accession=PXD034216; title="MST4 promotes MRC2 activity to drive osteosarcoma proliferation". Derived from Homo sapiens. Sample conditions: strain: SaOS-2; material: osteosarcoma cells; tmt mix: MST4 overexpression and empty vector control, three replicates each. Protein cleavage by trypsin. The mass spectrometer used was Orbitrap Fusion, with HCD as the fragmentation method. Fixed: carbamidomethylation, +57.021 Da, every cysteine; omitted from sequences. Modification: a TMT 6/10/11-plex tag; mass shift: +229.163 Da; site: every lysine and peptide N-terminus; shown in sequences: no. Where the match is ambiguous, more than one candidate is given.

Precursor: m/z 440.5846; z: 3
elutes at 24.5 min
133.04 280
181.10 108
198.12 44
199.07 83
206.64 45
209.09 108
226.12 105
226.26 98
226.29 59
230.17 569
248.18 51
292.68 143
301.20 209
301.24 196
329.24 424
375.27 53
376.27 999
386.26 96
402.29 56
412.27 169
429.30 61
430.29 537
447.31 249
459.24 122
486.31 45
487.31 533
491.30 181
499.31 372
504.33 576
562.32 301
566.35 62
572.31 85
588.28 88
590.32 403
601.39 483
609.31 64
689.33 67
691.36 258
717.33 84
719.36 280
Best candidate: VTCEPQK - 99%
PTMs: only the fixed ones; Chemical formula: C51[13C]8H100N12[15N]2O17S; Calculated mass: 1318.7321 Da; Share of listed intensity explained: 76%; Cleavages seen: 6 of 6; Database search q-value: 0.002; Source protein: Integrin alpha-6 (ITGA6, P23229); Protein positions: 918-924; Species: Homo sapiens
Explained peaks: y1 at 376.27; y2 at 504.33; whole tag at 230.17; b2 at 430.29; y2-NH3 at 487.31; y3 at 601.39; b1 at 329.24; b3 at 590.32; a3 at 562.32; Imm-C(cam) at 133.04; b4 at 719.36; a4 at 691.36; y3 2+ at 301.20; a1 at 301.24; b2-H2O at 412.27; y3-NH3 2+ at 292.68; int PQ at 226.12; b3-H2O at 572.31; a2 at 402.29; int PQ-CO at 198.12